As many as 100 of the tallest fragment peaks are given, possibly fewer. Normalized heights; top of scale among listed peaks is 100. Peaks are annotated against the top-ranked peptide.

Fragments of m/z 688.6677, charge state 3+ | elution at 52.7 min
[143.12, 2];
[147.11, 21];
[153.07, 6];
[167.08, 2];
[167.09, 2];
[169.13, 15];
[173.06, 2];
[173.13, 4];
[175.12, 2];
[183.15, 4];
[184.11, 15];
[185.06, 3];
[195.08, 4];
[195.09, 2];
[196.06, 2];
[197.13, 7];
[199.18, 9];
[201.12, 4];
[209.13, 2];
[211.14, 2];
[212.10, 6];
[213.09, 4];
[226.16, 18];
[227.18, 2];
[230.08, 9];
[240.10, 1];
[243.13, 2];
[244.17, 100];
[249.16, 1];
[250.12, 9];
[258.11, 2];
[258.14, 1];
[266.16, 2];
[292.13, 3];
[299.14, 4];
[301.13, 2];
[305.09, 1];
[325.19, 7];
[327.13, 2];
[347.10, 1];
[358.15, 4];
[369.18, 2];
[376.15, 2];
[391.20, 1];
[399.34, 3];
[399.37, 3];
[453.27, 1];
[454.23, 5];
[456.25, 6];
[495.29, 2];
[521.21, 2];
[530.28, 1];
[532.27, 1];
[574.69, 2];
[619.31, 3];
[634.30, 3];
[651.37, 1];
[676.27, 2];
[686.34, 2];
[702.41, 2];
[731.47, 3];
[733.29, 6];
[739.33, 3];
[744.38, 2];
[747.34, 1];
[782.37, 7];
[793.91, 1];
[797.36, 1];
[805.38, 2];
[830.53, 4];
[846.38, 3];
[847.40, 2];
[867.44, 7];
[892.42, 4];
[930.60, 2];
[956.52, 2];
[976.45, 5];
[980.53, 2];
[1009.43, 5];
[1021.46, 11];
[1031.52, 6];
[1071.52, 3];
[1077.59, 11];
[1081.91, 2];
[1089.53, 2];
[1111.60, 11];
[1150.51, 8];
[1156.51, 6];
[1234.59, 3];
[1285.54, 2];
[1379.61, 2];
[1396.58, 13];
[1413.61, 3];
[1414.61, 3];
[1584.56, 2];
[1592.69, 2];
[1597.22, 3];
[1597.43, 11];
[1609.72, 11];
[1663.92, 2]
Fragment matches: {"y1 +K": 147.11, "y2 +P": 244.17, "y4 +PD": 456.25, "y5 +Y": 619.31, "y6 +Y": 782.37, "y8 +GH": 976.45, "y9 +L": 1089.53, "b2 +NP": 212.10, "y2-H2O": 226.16, "y10-H2O": 1234.59, "b2-NH3": 195.08, "b3-NH3": 292.13, "b4-NH3": 391.20, "b9-NH3": 1071.52, "a2": 184.11, "internal-PVQ": 325.19, "internal-GHY": 358.15, "internal-YPD": 376.15, "internal-PVQE": 454.23, "internal-GHYY": 521.21}
Shortlist:
1. NPPVQEFYLGHYYPDPK	0.99
Elemental formula: C99H134N22O27
Calculated mass: 2062.9789 Da
Intensity explained: 42%
Cleavages seen: 8 of 16
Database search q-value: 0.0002

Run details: The sample material stems from Schistosoma mansoni. Conditions of this sample: material: esophageal fragment; time: adult, 45 days after mouse infection. Digestion: trypsin.